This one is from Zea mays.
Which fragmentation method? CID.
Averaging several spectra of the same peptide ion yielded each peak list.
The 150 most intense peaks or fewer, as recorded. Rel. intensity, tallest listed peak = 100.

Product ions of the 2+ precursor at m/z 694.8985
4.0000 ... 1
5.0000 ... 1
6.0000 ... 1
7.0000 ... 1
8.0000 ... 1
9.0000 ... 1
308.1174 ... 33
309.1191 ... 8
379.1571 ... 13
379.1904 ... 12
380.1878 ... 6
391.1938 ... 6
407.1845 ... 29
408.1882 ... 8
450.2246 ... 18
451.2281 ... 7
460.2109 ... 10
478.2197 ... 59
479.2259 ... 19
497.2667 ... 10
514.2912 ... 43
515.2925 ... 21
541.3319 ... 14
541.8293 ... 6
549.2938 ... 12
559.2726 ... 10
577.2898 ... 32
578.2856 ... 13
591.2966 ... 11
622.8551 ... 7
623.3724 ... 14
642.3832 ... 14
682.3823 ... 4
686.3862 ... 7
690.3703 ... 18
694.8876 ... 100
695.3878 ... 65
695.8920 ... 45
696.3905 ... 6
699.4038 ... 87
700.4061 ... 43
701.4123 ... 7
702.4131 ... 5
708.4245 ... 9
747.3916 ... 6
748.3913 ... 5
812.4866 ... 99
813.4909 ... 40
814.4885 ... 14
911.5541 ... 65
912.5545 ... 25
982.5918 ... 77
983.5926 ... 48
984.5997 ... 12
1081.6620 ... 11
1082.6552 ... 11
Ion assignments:
prec++	694.89
y8	812.49
y7	699.40
y10	982.59
y9	911.55
prec++ iso1	695.39
b5	478.22
y10 iso1	983.59
prec++ iso2	695.89
y5	514.29
y7 iso1	700.41
y8 iso1	813.49
b3	308.12
b6	577.29
b4	407.18
y9 iso1	912.55
y5 iso1	515.29
b5 iso1	479.23
b7	690.37
a5	450.22
y6	642.38
y8 iso2	814.49
y11++	541.33
b6 iso1	578.29
y10 iso2	984.60
a4	379.19
a6	549.29
y11 iso1	1082.66
y11	1081.66
y5-NH3	497.27
b6-H2O	559.27
b5-H2O	460.21
b3 iso1	309.12
b4 iso1	408.19
y7 iso2	701.41
y12++	622.86
a5 iso1	451.23
int. GYVA	391.19
y11++ iso1	541.83
a4 iso1	380.19
prec++ iso3	696.39
b8	747.39
b8 iso1	748.39
y7 iso3	702.41
y7-NH3	682.38
Top candidate: SGYVAVLGKPNVGK
Confidence: confident
Explained intensity: 96%; Backbone bonds with an ion: 8 of 13; Protein match: GTPase ERA1, chloroplastic (ERA1, K7UTH7); Species: Zea mays